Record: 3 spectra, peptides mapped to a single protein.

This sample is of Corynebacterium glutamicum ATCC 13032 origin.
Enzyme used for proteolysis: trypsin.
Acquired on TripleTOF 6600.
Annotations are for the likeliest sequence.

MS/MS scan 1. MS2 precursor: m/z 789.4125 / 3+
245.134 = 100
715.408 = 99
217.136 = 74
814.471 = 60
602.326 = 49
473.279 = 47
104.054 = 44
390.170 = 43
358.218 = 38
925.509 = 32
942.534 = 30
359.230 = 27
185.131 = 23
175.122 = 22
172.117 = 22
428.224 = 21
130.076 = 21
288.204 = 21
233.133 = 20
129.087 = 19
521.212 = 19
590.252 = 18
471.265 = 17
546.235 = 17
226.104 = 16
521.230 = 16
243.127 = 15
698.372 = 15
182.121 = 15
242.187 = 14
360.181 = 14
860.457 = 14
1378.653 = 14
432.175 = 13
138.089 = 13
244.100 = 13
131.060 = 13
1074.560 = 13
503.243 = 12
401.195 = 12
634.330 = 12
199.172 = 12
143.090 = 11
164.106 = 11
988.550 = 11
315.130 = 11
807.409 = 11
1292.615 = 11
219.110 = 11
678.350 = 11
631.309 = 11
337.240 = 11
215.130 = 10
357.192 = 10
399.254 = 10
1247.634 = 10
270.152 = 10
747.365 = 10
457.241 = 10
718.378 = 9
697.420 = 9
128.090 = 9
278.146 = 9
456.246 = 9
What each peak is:
m/z 175.122: y1
m/z 288.204: y2
m/z 473.279: y4
m/z 602.326: y5
m/z 715.408: y6
m/z 814.471: y7
m/z 942.534: y8
m/z 1247.634: y11
m/z 245.134: b2
m/z 358.218: b3
m/z 988.550: b8
m/z 698.372: y6-NH3
m/z 925.509: y8-NH3
m/z 217.136: a2
m/z 242.187: int(IK)
m/z 315.130: int(ENA)
m/z 456.246: int(VIEN)
m/z 104.054: imm M
Likeliest peptide: MLLIKPYEMSSMQVIENAIR
Estimated confidence: near certain

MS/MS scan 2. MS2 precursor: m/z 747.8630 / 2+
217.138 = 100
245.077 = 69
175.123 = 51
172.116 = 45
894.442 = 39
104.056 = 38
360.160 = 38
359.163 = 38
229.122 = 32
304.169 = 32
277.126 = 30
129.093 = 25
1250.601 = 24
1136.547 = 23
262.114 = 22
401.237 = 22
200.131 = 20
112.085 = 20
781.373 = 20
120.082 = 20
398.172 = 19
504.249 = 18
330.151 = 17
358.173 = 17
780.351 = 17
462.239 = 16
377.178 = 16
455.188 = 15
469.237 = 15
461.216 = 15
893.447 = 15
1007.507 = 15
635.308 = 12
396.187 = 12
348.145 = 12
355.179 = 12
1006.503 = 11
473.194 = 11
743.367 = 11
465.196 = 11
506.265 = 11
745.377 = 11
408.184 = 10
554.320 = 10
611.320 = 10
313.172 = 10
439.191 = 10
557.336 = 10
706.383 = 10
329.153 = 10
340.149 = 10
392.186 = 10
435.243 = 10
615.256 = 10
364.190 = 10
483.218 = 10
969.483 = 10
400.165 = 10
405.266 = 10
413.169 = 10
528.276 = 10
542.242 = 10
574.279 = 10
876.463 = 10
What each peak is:
m/z 175.123: y1
m/z 304.169: y2
m/z 504.249: y4
m/z 780.351: y6
m/z 893.447: y7
m/z 1006.503: y8
m/z 1250.601: y10
m/z 360.160: b3
m/z 217.138: a2
m/z 104.056: imm M
m/z 120.082: imm F
Likeliest peptide: MIDEILFEAEER
Estimated confidence: near certain

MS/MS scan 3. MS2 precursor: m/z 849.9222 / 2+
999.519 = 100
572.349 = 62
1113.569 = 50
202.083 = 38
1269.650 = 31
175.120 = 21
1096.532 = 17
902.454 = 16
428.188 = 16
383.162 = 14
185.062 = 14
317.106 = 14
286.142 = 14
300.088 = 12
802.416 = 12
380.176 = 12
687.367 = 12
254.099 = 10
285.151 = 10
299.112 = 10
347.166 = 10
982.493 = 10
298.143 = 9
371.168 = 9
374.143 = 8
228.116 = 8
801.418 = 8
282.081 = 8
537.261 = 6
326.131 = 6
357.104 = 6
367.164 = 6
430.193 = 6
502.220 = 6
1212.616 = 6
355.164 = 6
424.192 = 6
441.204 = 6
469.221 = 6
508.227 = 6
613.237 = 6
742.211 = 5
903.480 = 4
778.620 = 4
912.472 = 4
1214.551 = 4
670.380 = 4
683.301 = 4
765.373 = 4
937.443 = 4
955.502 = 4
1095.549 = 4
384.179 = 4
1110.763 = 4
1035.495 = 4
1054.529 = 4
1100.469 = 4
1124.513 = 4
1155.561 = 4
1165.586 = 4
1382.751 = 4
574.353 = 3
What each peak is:
m/z 175.120: y1
m/z 572.349: y5
m/z 687.367: y6
m/z 801.418: y7
m/z 902.454: y8
m/z 999.519: y9
m/z 1113.569: y10
m/z 1212.616: y11
m/z 1269.650: y12
m/z 1382.751: y13
m/z 202.083: b2
m/z 317.106: b3
m/z 430.193: b4
m/z 982.493: y9-NH3
m/z 1095.549: y10-H2O
m/z 1096.532: y10-NH3
m/z 300.088: b3-NH3
m/z 683.301: b7-NH3
Likeliest peptide: NSDLGVNPTNDGQVLR
Estimated confidence: near certain

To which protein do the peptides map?
Ribosome-recycling factor (frr, Q8NP03).

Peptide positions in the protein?
MIDEILFEAEER (1-12), MLLIKPYEMSSMQVIENAIR (64-83), NSDLGVNPTNDGQVLR (84-99).

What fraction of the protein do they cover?
48 of its 185 residues (26%).